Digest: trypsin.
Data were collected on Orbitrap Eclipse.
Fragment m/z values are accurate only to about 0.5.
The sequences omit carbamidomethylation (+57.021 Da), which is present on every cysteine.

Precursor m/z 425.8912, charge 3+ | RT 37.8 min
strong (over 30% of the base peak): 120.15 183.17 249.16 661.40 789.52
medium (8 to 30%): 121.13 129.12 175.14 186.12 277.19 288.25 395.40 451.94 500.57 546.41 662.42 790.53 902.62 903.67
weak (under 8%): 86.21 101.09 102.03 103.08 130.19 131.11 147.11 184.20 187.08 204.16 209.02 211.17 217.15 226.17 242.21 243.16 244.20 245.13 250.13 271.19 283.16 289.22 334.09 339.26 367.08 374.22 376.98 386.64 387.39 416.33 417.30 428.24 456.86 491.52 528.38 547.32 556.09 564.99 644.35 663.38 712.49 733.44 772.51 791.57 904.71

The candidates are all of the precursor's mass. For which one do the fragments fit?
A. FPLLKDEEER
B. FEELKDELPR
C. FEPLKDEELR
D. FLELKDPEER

The peptide is FEPLKDEELR (C).

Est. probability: 99%
Marked peaks: F immonium = 120.15; y6 = 789.52; a2 = 249.16; y5 = 661.40; y8 2+ = 500.57; y7 = 902.62; y6 isotope = 790.53; y2 = 288.25; y4 = 546.41; y6 2+ = 395.40; y5 isotope = 662.42; y7 2+ = 451.94; y7 isotope = 903.67; y1 = 175.14; b2 = 277.19; y3 = 417.30; y4 isotope = 547.32; L/I immonium = 86.21; y9 2+ = 564.99; b3 = 374.22; y4-H2O = 528.38